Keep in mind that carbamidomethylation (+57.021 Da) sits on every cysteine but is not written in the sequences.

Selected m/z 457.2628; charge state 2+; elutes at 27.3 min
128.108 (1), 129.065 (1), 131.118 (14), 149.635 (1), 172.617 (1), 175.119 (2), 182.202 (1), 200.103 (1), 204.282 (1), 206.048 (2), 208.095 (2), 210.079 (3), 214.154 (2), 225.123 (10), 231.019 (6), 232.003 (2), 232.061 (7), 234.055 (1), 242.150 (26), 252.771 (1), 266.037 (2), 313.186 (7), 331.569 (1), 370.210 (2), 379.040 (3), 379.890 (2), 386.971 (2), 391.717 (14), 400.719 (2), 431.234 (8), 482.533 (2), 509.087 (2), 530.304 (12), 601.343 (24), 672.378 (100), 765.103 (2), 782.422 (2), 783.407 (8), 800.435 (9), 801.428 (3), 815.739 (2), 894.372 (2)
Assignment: IQAAVQQR (99%)
Modified residues: none; Chemical formula: C38H68N14O12; Calculated monoisotopic mass: 912.5141 Da; Mass error: -3.4 ppm; Intensity explained: 72%; Backbone bonds with an ion: 6 of 7; Observed mass: 912.511 Da; Residues whose order the peaks leave open: none
Peak annotations:
- 175.119: y1+
- 200.103: internal QA
- 214.154: a2+
- 225.123: b2-NH3+
- 242.150: b2+
- 313.186: b3+
- 370.210: internal QAAV
- 400.719: y7++
- 431.234: y3+
- 530.304: y4+
- 601.343: y5+
- 672.378: y6+
- 783.407: y7-NH3+
- 800.435: y7+

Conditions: Organism(s): Homo sapiens. Fragmentation was done with HCD.